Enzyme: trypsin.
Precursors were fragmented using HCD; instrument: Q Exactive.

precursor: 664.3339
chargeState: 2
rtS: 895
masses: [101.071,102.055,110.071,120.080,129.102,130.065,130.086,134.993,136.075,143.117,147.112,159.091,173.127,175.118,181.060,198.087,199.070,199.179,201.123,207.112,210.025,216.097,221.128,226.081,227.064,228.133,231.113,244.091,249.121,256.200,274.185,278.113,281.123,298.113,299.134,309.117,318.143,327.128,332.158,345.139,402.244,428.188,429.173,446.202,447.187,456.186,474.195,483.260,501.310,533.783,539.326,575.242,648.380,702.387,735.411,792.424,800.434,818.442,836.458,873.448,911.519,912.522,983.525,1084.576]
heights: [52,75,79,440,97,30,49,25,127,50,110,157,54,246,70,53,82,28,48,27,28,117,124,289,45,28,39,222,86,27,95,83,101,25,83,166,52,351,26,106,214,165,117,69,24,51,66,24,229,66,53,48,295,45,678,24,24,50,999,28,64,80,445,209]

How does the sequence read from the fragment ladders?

The uncharged mass of the precursor at m/z 664.3339 (2+) is 1326.653 Da.

y series, read from the C-terminus, beginning at water plus a proton (19.018):
y1 175.118: +156.100 = R
y2 274.185: +99.067 = V
y3 402.244: +128.059 = Q
y4 501.310: +99.066 = V
y5 648.380: +147.070 = F
y6 735.411: +87.031 = S
y7 836.458: +101.047 = T
y8 983.525: +147.067 = F
y9 1084.576: +101.051 = T
Delta (MH+ - last y): 243.08 = a gap that may be D + Q, or E + N, or G + W (this step gives no order)

Stepping through the b ions from the N-terminus, beginning from a proton (1.007):
b2 244.091: +243.084 = a gap that may be D + Q, or E + N, or G + W (this step gives no order)
b3 345.139: +101.048 = T

So far the sequence reads [gap 243.084]TFTSFVQVR, with masses in place of the unread parts.

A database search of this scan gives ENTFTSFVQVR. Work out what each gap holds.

- EN: calculated 243.086, observed 243.084
Calculated mass 1326.657 Da; observed 1326.653 Da.

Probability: 99%
Fragment assignments: y7 (836.458), y6 (735.411), y8 (983.525), immonium F (120.080), b3-H2O (327.128), y5 (648.380), b2-H2O (226.081), y1 (175.118), y4 (501.310), b2 (244.091), y3 (402.244), y9 (1084.576), internal TF-CO (221.128), a2 (216.097), b3 (345.139), y2 (274.185), internal TF (249.121), a1 (102.055), b4-H2O (474.195), y9-H2O 2+ (533.783), immonium Q (101.071), y7-H2O (818.442), b5-H2O (575.242), b2-NH3 (227.064), internal TF-H2O (231.113), internal VQ (228.133), y8-H2O 2+ (483.260)